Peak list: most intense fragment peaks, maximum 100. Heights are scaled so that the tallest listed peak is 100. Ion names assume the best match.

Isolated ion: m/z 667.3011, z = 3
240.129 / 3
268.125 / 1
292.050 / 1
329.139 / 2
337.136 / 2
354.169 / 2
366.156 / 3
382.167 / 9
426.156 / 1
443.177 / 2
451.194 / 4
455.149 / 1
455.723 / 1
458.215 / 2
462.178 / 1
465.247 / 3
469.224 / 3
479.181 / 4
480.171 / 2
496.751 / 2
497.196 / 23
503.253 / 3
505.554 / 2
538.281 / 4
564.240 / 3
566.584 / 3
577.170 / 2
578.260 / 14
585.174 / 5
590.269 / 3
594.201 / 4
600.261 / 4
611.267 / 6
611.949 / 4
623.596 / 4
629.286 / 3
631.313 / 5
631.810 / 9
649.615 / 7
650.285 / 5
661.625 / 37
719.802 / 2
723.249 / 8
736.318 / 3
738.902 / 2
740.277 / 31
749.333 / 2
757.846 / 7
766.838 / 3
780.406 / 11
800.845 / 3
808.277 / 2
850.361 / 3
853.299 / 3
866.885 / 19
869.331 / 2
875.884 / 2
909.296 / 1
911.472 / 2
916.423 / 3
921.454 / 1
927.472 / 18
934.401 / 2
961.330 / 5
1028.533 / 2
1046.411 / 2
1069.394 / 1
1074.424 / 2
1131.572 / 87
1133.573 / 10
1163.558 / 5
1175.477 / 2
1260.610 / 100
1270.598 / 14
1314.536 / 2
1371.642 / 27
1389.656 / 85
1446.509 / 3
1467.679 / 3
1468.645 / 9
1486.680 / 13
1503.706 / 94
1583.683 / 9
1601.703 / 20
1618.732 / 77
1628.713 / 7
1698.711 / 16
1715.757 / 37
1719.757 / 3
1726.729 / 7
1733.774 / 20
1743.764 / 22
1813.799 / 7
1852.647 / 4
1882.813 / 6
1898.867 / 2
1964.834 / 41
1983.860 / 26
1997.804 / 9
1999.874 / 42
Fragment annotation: y7 (780.406), y8 (927.472), y10 (1131.572), y11 (1260.610), y12 (1389.656), y13 (1503.706), y14 (1618.732), y15²⁺ (866.885), y15³⁺ (578.260), y16²⁺ (916.423), b3 (268.125), b4 (382.167), b5 (497.196), b7 (740.277), b8 (869.331), y8-NH3²⁺ (455.723), y12-H2O (1371.642), y13-NH3 (1486.680), y14-NH3 (1601.703), y14-H2O²⁺ (800.845), y15-NH3 (1715.757), y16-H2O (1813.799), b5-H2O (479.181), b5-NH3 (480.171), b6-NH3 (594.201), b7-NH3 (723.249), b9-NH3 (909.296), b17-NH3²⁺ (934.401), a3 (240.129), a4 (354.169), precursor-NH3³⁺ (661.625), precursor (1999.874), VND internal (329.139)
Peptide matches:
1. (-17.03)-QGVNDNEEGFFSARGHRP [0.99]
Modified residues: cyclisation to pyroglutamate on the N-terminus; Molecular formula: C85H122N28O29; Calculated monoisotopic mass: 1998.8933 Da; Bonds covered: 9 of 17; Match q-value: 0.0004; Protein: Fibrinogen beta chain (FGB, P02675); Organism: Homo sapiens; Measured neutral mass: 1998.881 Da; Order taken from the database: Q1-G2, G9-F10, S12-P18

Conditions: The sample was sourced from Homo sapiens. Sample conditions: material: pleural effusion cells; clinical group: epithelioid malignant pleural mesothelioma; extract: HLA class I peptides (W6/32 immunoprecipitation). No protease was added before measurement. The experiment used Bruker Daltonics timsTOF series as its mass spectrometer.